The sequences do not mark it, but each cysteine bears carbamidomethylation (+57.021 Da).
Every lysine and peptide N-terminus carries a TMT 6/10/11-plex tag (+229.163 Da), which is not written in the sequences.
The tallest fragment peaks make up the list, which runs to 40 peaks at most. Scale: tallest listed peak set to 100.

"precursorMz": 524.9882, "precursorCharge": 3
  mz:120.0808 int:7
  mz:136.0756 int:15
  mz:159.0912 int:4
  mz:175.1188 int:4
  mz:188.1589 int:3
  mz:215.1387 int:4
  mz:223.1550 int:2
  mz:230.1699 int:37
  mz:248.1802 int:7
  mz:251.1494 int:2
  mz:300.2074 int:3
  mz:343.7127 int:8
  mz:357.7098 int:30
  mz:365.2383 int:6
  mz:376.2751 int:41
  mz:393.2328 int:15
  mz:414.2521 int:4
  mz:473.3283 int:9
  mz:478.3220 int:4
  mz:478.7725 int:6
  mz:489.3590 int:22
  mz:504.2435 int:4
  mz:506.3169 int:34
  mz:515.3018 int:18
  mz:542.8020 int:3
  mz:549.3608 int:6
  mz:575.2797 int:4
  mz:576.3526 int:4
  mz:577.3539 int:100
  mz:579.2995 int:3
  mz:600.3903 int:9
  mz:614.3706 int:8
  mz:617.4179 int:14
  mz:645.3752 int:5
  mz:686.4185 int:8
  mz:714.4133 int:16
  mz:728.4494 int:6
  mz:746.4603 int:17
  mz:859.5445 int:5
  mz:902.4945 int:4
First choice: YLAHLEQLK
Estimated confidence: almost certain, 99%
Also possible: none close
Modifications: only the fixed ones | Molecular formula: C68[13C]8H123N15[15N]2O18 | Calculated monoisotopic mass: 1571.9441 Da | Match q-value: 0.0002 | Taxon: Homo sapiens | Neutral mass: 1571.943 Da | Residues the ladder does not order: none
Marked peaks: 136.0756 immonium Y | 223.1550 int. HL-CO | 230.1699 cleaved tag | 251.1494 int. HL | 357.7098 b4²⁺ | 365.2383 a1 | 376.2751 y1 | 393.2328 b1 | 414.2521 b5²⁺ | 478.3220 a2 | 478.7725 b6²⁺ | 489.3590 y2 | 506.3169 b2 | 542.8020 b7²⁺ | 549.3608 a3 | 577.3539 b3 | 600.3903 y3-NH3 | 617.4179 y3 | 686.4185 a4 | 714.4133 b4 | 728.4494 y4-H2O | 746.4603 y4 | 859.5445 y5

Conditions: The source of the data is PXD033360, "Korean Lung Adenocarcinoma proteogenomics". The sample originates from Homo sapiens. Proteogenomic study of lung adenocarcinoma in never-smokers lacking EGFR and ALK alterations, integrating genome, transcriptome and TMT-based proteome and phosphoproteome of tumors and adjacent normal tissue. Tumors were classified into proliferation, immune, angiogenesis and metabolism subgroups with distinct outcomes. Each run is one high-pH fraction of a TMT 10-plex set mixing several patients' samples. Proteolytic enzyme: trypsin. For these measurements the instrument was Q Exactive and fragmentation was done by HCD.